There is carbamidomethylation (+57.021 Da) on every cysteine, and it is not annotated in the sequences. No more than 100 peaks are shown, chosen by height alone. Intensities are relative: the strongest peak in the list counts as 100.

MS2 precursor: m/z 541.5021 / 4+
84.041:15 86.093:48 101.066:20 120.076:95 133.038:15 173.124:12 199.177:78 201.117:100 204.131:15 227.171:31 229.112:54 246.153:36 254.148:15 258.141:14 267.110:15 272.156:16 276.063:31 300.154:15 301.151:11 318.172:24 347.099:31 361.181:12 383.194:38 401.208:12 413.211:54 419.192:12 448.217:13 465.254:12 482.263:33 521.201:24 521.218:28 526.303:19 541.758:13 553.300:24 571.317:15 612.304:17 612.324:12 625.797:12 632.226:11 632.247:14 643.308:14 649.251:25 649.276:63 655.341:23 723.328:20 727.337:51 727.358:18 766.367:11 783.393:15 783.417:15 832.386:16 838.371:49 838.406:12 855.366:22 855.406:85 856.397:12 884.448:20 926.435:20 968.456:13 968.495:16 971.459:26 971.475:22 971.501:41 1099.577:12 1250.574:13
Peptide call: DLATVAFCDAQSTQEIHEK - near certain
Calculated mass: 2161.9950 Da; Precursor error: -7.3 ppm; Bond coverage: 12 of 18; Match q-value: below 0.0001; From protein: C-terminal-binding protein 2 (CTBP2, P56545); Location: 53-71; Observed mass: 2161.979 Da
Peak annotations: y2-18 = 258.14, a3 = 272.16, b3 = 300.15, b4-18 = 383.19, b4 = 401.21, y3 = 413.21, b5-18 = 482.26, y4 = 526.30, b6-18 = 553.30, b6 = 571.32, y11^2+ = 643.31, y5 = 655.34, y12^2+ = 723.33, y6-17 = 766.37, y6 = 783.39, y14^2+ = 832.39, y7 = 884.45, y8 = 971.48

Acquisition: Sample from Homo sapiens. Experimental condition: strain: 414C2 induced pluripotent stem cell line; material: cells. Protease used: trypsin. Instrument for these spectra: TripleTOF 5600.